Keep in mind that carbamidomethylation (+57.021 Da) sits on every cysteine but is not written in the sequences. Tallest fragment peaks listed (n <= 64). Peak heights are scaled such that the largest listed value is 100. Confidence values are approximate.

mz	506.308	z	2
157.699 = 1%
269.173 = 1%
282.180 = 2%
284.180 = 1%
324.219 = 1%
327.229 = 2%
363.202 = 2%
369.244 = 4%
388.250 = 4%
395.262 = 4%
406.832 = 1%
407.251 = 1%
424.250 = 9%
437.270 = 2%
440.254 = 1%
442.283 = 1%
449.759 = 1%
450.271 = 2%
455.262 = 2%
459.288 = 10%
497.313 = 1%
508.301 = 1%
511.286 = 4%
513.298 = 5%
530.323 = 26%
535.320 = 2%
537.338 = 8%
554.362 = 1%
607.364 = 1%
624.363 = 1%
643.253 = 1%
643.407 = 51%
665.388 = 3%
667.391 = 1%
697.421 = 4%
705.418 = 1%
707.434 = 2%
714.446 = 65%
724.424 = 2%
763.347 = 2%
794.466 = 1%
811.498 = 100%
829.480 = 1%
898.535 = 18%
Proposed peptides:
#1 ISPALAALQK - 99%
Elemental formula: C46H82N12O13
Species: Periconia digitata
Order not shown by the fragments: L8-K10
Ions assigned:
157.699 = 1% = unassigned
269.173 = 1% = unassigned
282.180 = 2% = internal-PAL
284.180 = 1% = unassigned
324.219 = 1% = unassigned
327.229 = 2% = unassigned
363.202 = 2% = unassigned
369.244 = 4% = internal-LAAL
388.250 = 4% = y3
395.262 = 4% = unassigned
406.832 = 1% = unassigned
407.251 = 1% = unassigned
424.250 = 9% = internal-PALAA
437.270 = 2% = unassigned
440.254 = 1% = unassigned
442.283 = 1% = unassigned
449.759 = 1% = y9^2+
450.271 = 2% = unassigned
455.262 = 2% = unassigned
459.288 = 10% = y4
497.313 = 1% = prec-H2O^2+
508.301 = 1% = unassigned
511.286 = 4% = unassigned
513.298 = 5% = y5-NH3
530.323 = 26% = y5
535.320 = 2% = b6-H2O
537.338 = 8% = internal-PALAAL
554.362 = 1% = unassigned
607.364 = 1% = unassigned
624.363 = 1% = b7
643.253 = 1% = unassigned
643.407 = 51% = y6
665.388 = 3% = unassigned
667.391 = 1% = unassigned
697.421 = 4% = y7-NH3
705.418 = 1% = unassigned
707.434 = 2% = unassigned
714.446 = 65% = y7
724.424 = 2% = unassigned
763.347 = 2% = unassigned
794.466 = 1% = y8-NH3
811.498 = 100% = y8
829.480 = 1% = unassigned
898.535 = 18% = y9

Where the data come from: The sample was taken from Periconia digitata. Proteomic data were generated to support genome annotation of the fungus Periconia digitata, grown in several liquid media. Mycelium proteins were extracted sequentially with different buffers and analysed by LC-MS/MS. Sample conditions: strain: Y3 (CNCM I-4278); material: mycelium. Protease for the digest: trypsin. Acquisition was done on timsTOF Pro.